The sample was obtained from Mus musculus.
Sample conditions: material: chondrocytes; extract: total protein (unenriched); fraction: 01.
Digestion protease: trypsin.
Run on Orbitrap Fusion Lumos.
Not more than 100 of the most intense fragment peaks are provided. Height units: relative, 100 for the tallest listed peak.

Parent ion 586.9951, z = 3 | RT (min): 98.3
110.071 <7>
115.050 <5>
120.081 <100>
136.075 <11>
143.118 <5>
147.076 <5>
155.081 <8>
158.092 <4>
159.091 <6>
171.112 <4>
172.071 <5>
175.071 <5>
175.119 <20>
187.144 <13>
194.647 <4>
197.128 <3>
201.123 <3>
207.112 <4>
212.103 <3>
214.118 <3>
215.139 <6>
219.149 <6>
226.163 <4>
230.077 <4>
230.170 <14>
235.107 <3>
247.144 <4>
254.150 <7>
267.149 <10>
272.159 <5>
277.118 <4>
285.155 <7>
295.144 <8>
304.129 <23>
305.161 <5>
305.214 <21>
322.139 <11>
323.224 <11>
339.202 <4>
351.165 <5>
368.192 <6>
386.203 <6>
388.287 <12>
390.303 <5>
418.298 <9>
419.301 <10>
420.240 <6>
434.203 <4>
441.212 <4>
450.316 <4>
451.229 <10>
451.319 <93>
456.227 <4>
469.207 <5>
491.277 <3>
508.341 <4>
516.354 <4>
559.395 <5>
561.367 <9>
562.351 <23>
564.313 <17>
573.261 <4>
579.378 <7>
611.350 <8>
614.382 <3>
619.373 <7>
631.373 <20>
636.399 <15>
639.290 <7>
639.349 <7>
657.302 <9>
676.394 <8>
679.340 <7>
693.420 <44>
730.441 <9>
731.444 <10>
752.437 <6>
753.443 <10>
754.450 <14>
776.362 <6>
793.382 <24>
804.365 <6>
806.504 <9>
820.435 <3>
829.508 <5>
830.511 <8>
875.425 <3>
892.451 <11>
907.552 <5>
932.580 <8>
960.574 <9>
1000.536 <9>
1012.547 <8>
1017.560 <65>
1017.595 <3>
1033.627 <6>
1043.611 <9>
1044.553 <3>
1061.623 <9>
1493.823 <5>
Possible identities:
1. SSFFVNGLTLGGQK[TMTpro], 99%
Calculated monoisotopic mass: 1757.9637 Da; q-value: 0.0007; Protein: Profilin-1 (Pfn1, P62962); Location: 57-70; Protein's organism: Mus musculus; Measured neutral mass: 1757.963 Da; Residues whose order the peaks leave open: V5-L8
Matched peaks: imm(F) at 120.081, a(2) at 147.076, b(2) at 175.071, y(1)²⁺ at 226.163, int GLT-H2O at 254.150, int GLT at 272.159, int NGL at 285.155, b(3)-H2O at 304.129, cleaved tag at 305.214, b(3) at 322.139, int NGLT at 386.203, a(4) at 441.212, y(1) at 451.319, b(4) at 469.207, y(2)-H2O at 561.367, y(2)-NH3 at 562.351, y(2) at 579.378, y(3)-NH3 at 619.373, y(3) at 636.399, y(4)-NH3 at 676.394, y(4) at 693.420, y(5) at 806.504, y(6) at 907.552